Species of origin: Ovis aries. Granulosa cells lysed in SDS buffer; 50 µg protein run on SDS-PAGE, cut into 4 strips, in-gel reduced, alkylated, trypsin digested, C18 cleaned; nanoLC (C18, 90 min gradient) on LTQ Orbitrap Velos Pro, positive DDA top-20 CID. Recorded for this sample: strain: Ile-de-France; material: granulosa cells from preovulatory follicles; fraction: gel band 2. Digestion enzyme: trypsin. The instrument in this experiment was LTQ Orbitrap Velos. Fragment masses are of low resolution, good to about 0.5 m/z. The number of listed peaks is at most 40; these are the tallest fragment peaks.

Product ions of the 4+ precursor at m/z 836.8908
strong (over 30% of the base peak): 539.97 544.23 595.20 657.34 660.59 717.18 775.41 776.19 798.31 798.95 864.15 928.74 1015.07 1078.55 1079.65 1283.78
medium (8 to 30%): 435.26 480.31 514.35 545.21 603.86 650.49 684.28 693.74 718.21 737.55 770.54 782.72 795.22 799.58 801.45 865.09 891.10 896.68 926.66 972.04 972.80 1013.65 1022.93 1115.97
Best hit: E(+14.02)C(+57.02)EEIIRNGGETSEMYLIQPEDSSKPYR (30%); alternatively EC(+57.02)EE(+14.02)IIRNGGETSEMYLIQPEDSSKPYR (25%); alternatively EC(+57.02)E(+14.02)EIIRNGGETSEMYLIQPEDSSKPYR (25%)
Observed mass: 3343.534 Da
Assigned peaks, assuming the first: 435.26 [y3], 539.97 [y9++], 544.23 [b4-H2O], 545.21 [b4-H2O M+1], 603.86 [y10++], 650.49 [y5], 657.34 [b5-H2O], 660.59 [y11++], 717.18 [y12++], 737.55 [y6], 798.31 [y13++], 864.15 [y14++], 891.10 [y23+++], 928.74 [y15++ or y24+++], 972.04 [y16++], 1013.65 [b17++ or y17-H2O++], 1022.93 [y17++], 1078.55 [y9], 1079.65 [y9 M+1], 1115.97 [y19++]